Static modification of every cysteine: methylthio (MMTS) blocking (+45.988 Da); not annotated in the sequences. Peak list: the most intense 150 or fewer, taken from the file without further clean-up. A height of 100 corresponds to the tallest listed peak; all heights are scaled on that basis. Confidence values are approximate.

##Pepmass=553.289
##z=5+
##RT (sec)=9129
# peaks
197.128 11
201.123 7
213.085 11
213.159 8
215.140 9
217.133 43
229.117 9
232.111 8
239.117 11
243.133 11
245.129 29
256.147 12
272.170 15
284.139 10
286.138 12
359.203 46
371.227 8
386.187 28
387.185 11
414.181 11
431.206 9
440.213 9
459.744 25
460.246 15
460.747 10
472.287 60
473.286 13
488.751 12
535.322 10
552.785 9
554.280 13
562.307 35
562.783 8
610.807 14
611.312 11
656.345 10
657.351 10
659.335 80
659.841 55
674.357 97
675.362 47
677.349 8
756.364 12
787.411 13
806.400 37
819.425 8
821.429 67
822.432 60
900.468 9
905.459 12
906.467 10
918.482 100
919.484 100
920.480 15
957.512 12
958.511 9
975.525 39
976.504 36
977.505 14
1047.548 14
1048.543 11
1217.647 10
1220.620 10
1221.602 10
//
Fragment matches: [(677.349, "y(5)"), (806.400, "y(6) +E"), (905.459, "y(7) +V"), (976.504, "y(8) +A"), (488.751, "y(8)^2+"), (1220.620, "y(10) +PF"), (610.807, "y(10)^2+"), (659.335, "y(11)^2+ +P"), (286.138, "b(3) +GLD"), (975.525, "b(10)"), (1217.647, "b(12) +IE"), (957.512, "b(10)-H2O"), (611.312, "y(10)^2+ 13C"), (659.841, "y(11)^2+ 13C"), (906.467, "y(7) 13C"), (958.511, "b(10)-H2O 13C"), (977.505, "y(8) 13C")]
Interpretation: GLDLPHVGSVIELDPPFAVEDHLHR [90%]
Modifications: none
Formula: C125H192N34O37
Calculated mass: 2761.4188 Da
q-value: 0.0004
Protein's organism: Saccharomyces cerevisiae

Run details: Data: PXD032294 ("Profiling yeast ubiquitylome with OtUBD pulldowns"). The sample is from Saccharomyces cerevisiae. Recorded for this sample: material: whole cell lysate, affinity pulldown eluate; medium: YPD; time: mid-exponential phase. The sample was digested using trypsin. The instrument was Q Exactive.